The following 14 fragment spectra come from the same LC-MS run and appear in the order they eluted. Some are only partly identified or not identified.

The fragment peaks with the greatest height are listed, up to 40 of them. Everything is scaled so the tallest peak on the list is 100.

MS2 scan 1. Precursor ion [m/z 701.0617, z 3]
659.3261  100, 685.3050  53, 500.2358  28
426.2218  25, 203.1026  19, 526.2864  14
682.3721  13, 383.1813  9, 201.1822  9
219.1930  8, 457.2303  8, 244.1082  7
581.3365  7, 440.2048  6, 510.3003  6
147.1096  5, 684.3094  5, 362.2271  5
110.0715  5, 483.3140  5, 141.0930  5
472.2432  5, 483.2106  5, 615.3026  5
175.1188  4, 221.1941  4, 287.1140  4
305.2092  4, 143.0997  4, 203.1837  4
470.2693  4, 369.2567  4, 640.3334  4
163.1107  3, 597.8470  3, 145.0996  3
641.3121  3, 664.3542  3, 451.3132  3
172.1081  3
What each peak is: immonium H (110.07) | b(3)^2 (483.31) | y(1) (175.12) | whole tag (305.21) | y(4) (470.27) | b(1)^2 (369.26) | b(5)^2 (597.85) | y(6) (664.35)
Leading candidate: (+304.21)-K(+304.21)IDNDLEGHPTPR picked at isotope +1 (prob. 65%)

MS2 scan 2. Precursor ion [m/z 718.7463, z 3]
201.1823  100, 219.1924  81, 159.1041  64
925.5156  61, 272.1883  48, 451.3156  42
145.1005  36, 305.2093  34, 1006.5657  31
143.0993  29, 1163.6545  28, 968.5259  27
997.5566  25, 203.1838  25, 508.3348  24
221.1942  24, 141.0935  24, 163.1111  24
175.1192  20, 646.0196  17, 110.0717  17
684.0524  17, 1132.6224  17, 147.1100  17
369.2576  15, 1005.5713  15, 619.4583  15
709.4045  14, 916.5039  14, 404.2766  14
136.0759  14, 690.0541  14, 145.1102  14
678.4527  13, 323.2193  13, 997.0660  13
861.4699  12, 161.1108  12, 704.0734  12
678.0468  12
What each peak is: none made
Leading candidate: none found

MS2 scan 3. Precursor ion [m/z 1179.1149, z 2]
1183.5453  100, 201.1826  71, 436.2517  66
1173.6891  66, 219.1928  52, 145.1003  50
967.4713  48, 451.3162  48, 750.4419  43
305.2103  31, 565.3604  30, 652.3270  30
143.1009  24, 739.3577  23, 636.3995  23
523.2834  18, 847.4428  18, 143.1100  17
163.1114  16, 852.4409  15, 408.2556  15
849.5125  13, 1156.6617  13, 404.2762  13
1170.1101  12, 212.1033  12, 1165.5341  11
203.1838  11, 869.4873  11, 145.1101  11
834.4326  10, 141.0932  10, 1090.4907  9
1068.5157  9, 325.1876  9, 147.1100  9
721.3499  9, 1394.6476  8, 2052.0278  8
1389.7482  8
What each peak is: b(8) (1183.55) | b(1) (436.25) | y(8) (1173.69) | b(6) (967.47) | y(1) (451.32) | y(4) (750.44) | whole tag (305.21) | y(2) (565.36) | b(3) (652.33) | b(4) (739.36) | y(3) (636.40) | b(2) (523.28) | b(5) (852.44) | a(1) (408.26) | y(5) (849.51) | y(8)-NH3 (1156.66) | parent-NH3^2 (1170.11) | internal PN (212.10) | b(8)-H2O (1165.53) | b(5)-H2O (834.43) | b(7) (1068.52) | internal PNL (325.19) | b(4)-H2O (721.35) | b(10) (1394.65) | y(10) (1389.75)
Leading candidate: (+304.21)-MSESLDTDPNLVNANK(+304.21) picked at isotope +1 (prob. 99%)
Molecular formula: C85[13C]14H166N26[15N]2O35S; Theoretical neutral mass: 2355.2201 Da; Cleavages seen: 14 of 15; Stretches of unproven order: P9-N10

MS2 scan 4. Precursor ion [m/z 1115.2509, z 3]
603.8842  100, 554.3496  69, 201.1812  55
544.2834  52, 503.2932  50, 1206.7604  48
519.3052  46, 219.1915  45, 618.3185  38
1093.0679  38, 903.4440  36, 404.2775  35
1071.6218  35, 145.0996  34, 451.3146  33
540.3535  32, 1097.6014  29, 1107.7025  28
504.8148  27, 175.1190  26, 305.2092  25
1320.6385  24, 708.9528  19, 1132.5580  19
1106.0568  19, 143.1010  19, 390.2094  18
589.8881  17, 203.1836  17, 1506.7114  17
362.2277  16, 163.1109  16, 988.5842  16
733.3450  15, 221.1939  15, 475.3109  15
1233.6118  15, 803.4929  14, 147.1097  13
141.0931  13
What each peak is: b(6)^2 (603.88) | b(5)^2 (554.35) | y(4) (503.29) | b(6) (1206.76) | b(2) (519.31) | y(5) (618.32) | y(8) (903.44) | b(1) (404.28) | b(5) (1107.70) | b(4)^2 (504.81) | y(1) (175.12) | whole tag (305.21) | y(12) (1320.64) | b(8)^2 (708.95) | y(10) (1132.56) | y(3) (390.21) | y(14) (1506.71) | y(6) (733.35) | y(11) (1233.61)
Leading candidate: (+304.21)-VDK(+304.21)GVVPLM(+15.99)GSEGESTTQGLDDLSQR picked at isotope +1 (prob. 98%)
Molecular formula: C126[13C]14H236N38[15N]2O51S; Theoretical neutral mass: 3341.7234 Da; Cleavages seen: 16 of 25; Stretches of unproven order: K3-G4, P7-L8, M9-E12, G13-E14, T17-Q18, G19-L20, S24-Q25

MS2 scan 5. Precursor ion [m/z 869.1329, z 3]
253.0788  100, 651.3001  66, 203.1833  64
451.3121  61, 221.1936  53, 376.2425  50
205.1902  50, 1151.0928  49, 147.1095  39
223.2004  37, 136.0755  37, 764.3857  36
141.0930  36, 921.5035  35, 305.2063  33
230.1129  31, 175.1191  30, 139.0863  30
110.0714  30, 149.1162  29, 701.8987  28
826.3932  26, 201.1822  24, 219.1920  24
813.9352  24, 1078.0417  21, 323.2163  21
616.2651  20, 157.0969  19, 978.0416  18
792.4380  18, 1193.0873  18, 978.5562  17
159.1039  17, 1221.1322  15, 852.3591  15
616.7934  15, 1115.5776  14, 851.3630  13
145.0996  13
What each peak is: b(3) (651.30) | y(1) (451.31) | b(1) (376.24) | b(4) (764.39) | y(13)^2 (921.50) | y(9)^2 (701.90) | b(16)^2 (1078.04) | y(14)^2 (978.04) | y(4) (792.44) | y(16)^2 (1115.58)
Leading candidate: (+304.21)-AC(+57.02)DLPNLDQNVLRPEDK(+304.21) (prob. 85%)
Molecular formula: C97[13C]14H185N31[15N]2O36S; Theoretical neutral mass: 2604.3791 Da; Error: -0.9 ppm; Cleavages seen: 6 of 16; Stretches of unproven order: C2-D3, P5-D8, Q9-R13, P14-D16

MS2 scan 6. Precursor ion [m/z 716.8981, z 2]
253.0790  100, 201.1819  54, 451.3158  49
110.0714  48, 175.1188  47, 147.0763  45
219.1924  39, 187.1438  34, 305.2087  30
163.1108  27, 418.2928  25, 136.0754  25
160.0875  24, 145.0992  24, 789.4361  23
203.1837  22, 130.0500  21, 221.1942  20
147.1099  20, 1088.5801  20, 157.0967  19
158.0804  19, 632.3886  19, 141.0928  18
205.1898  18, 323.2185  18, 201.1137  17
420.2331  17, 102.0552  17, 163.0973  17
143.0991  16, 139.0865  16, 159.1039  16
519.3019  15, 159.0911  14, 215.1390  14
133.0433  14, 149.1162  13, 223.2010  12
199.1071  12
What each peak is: y(1) (147.08) | b(1) (418.29) | b(5) (789.44) | y(1)-NH3 (130.05) | b(8) (1088.58) | immonium E (102.06)
Leading candidate: (+304.21)-INAGEIGEVVQ (prob. 50%)

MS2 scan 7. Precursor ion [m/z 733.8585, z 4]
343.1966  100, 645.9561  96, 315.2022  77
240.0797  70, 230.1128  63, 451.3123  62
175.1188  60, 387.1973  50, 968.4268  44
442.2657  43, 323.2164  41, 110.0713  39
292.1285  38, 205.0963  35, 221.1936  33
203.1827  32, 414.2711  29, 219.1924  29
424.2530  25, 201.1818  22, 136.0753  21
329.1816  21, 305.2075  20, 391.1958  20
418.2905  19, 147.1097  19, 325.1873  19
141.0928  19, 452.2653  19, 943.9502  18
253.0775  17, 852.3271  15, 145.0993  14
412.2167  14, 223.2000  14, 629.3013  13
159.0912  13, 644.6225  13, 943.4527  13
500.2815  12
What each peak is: none made
Leading candidate: no confident match

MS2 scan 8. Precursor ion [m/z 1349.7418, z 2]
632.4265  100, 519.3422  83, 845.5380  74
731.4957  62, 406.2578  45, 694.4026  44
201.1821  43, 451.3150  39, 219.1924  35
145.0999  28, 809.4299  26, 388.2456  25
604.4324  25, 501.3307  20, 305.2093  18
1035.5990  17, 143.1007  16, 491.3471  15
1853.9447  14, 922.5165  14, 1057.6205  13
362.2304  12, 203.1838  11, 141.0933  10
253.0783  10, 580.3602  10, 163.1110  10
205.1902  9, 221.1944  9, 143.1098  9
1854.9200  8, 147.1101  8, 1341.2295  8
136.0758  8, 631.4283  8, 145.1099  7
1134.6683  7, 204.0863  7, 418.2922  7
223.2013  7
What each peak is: b(3) (632.43) | b(2) (519.34) | b(5) (845.54) | b(4) (731.50) | b(1) (406.26) | y(3) (694.40) | y(1) (451.32) | y(4) (809.43) | a(3) (604.43) | b(2)-H2O (501.33) | y(6) (1035.60) | a(2) (491.35) | y(13) (1853.94) | y(5) (922.52) | b(7) (1057.62) | y(2) (580.36) | parent-NH3^2 (1341.23) | immonium Y (136.08) | y(7) (1134.67)
Leading candidate: (+304.21)-TLIVNPDNTYEVLIDNEK(+304.21) (prob. 99%)
Molecular formula: C106[13C]14H196N28[15N]2O39; Theoretical neutral mass: 2697.4686 Da; Error: +0.2 ppm; Cleavages seen: 13 of 17; Stretches of unproven order: P6-D7, N8-E11

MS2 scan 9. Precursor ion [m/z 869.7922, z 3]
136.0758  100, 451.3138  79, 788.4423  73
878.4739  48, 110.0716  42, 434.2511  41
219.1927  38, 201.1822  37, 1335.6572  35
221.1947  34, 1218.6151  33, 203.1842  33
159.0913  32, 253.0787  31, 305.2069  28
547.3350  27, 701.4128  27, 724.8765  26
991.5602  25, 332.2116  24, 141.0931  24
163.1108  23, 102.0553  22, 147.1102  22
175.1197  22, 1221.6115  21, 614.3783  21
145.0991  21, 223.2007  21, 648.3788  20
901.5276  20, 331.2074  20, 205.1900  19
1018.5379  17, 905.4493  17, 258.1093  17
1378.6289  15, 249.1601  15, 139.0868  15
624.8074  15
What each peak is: immonium Y (136.08) | y(1) (451.31) | y(4) (788.44) | b(5) (878.47) | b(1) (434.25) | b(9) (1335.66) | b(2) (547.34) | y(3) (701.41) | b(6) (991.56) | immonium E (102.06) | b(8) (1221.61) | y(2) (614.38) | b(3) (648.38) | y(5) (901.53) | internal EQ (258.11)
Leading candidate: (+304.21)-ELTTEIDN(+0.98)NIEQISSYK(+304.21) picked at isotope +1 (prob. 90%)
Molecular formula: C99[13C]14H184N26[15N]2O41; Theoretical neutral mass: 2605.3584 Da; Cleavages seen: 12 of 16; Stretches of unproven order: T4-E5, D7-N8, I10-Q12

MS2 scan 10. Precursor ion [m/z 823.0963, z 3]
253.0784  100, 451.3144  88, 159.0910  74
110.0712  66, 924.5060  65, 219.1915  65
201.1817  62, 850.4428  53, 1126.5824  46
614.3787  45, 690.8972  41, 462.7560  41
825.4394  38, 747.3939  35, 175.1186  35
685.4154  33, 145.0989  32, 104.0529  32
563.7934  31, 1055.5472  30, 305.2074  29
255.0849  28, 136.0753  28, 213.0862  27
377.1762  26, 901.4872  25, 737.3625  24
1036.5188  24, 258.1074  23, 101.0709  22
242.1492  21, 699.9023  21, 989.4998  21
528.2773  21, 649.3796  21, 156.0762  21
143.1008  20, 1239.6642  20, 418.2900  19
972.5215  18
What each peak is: immonium W (159.09) | b(5) (850.44) | y(7) (747.39) | y(1) (175.12) | y(3) (377.18) | b(4) (737.36) | b(6) (1036.52) | immonium Q (101.07) | y(9) (989.50)
Leading candidate: (+304.21)-ETDSIWLSLQNQSALVSDR picked at isotope +1 (prob. 80%)

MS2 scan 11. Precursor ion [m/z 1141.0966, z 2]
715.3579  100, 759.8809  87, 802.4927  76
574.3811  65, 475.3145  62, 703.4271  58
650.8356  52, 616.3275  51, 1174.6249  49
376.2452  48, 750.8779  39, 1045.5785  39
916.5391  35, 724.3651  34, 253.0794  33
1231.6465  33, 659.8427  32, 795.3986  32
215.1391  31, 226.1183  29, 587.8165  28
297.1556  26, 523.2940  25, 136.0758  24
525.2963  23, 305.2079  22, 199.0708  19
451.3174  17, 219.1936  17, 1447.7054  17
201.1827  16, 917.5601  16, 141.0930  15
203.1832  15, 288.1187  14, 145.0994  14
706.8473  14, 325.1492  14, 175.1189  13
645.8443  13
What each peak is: b(5) (802.49) | b(3) (574.38) | b(2) (475.31) | b(4) (703.43) | b(8) (1174.62) | b(1) (376.25) | b(7) (1045.58) | b(6) (916.54) | b(9) (1231.65) | b(11) (1447.71) | internal SEA (288.12)
Leading candidate: (+304.21)-AVVEVNEEGSEAAAATALVF (prob. 99%)
Molecular formula: C93[13C]7H161N24[15N]O35; Theoretical neutral mass: 2280.1792 Da; Error: -0.2 ppm; Cleavages seen: 10 of 19; Stretches of unproven order: S10-E11, A12-F20

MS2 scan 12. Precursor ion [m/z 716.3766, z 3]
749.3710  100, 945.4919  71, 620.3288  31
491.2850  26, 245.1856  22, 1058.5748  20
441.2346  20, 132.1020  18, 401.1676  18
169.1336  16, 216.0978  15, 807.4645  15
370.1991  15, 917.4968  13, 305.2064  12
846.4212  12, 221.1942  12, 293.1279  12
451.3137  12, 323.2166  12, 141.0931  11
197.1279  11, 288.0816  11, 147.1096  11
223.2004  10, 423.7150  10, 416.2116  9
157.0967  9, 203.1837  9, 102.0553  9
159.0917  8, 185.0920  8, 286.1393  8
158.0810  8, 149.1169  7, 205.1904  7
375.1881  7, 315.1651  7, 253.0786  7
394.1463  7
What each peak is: b(3) (749.37) | b(5) (945.49) | b(2) (620.33) | b(1) (491.29) | y(2) (245.19) | b(6) (1058.57) | y(1) (132.10) | internal PV-CO (169.13) | internal TN (216.10) | y(9) (917.50) | b(4) (846.42) | internal PV (197.13) | internal GDD (288.08) | internal TTNV (416.21) | immonium E (102.06) | immonium W (159.09) | internal LGD (286.14) | internal TNV (315.17)
Leading candidate: (+304.21)-WEEPVLGDDAATTNVIL (prob. 99%)
Molecular formula: C89[13C]7H151N22[15N]O32; Theoretical neutral mass: 2146.1101 Da; Error: -1.0 ppm; Cleavages seen: 9 of 16; Stretches of unproven order: G7-D8, D9-V15

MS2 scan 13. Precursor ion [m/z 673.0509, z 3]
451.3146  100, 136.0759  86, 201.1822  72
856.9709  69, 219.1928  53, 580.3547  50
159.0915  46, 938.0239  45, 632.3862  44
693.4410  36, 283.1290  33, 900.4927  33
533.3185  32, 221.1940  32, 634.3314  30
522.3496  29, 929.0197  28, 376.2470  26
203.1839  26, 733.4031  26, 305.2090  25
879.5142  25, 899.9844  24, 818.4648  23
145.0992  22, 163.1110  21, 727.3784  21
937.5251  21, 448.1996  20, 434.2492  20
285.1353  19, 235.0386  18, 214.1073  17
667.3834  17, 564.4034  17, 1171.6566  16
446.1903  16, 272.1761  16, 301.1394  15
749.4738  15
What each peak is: y(1) (451.31) | y(5) (900.49) | b(3) (634.33) | b(1) (376.25) | b(4) (733.40) | whole tag (305.21) | parent-NH3^3 (667.38) | y(2) (564.40) | y(8) (1171.66) | y(4) (749.47)
Leading candidate: (+304.21)-AEEVISAIEGQIK(+304.21) with a sodium ion in place of a proton (+21.982 Da) (unlocalised) (prob. 90%)

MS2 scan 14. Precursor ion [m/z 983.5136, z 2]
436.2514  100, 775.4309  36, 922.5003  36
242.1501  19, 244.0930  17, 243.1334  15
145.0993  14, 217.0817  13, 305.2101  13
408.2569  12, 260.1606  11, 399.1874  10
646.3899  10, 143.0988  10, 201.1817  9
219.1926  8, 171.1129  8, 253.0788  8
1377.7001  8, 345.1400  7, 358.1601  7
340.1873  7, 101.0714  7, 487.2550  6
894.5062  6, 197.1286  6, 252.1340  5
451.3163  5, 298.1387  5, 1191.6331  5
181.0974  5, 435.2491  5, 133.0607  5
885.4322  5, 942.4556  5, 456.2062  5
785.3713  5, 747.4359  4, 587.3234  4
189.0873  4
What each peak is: b(1) (436.25) | b(4) (775.43) | b(5) (922.50) | y(2)-H2O (242.15) | internal DQ (244.09) | y(2)-NH3 (243.13) | internal TD (217.08) | whole tag (305.21) | a(1) (408.26) | y(2) (260.16) | internal PTAE (399.19) | b(3) (646.39) | internal GL (171.11) | b(10) (1377.70) | internal TDQ (345.14) | y(3)-NH3 (358.16) | internal PLE (340.19) | immonium Q (101.07) | internal PLEF (487.26) | a(5) (894.51) | b(8) (1191.63) | internal PTAEG (456.21) | a(4) (747.44) | internal TD-CO (189.09)
Leading candidate: (+304.21)-MPLEFPTAEGLTDQL (prob. 99%)
Molecular formula: C81[13C]7H140N19[15N]O28S; Theoretical neutral mass: 1965.0072 Da; Error: +2.8 ppm; Cleavages seen: 7 of 14; Stretches of unproven order: P2-L3, P6-A8, E9-G10, L11-D13, Q14-L15

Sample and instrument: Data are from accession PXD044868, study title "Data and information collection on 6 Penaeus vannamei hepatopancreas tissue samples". Sample source (organism): Penaeus vannamei. Experimental condition: material: hepatopancreas; treatment: white spot syndrome virus infection; time: 12 h post infection. The digesting enzyme was trypsin. Acquisition instrument: Q Exactive HF.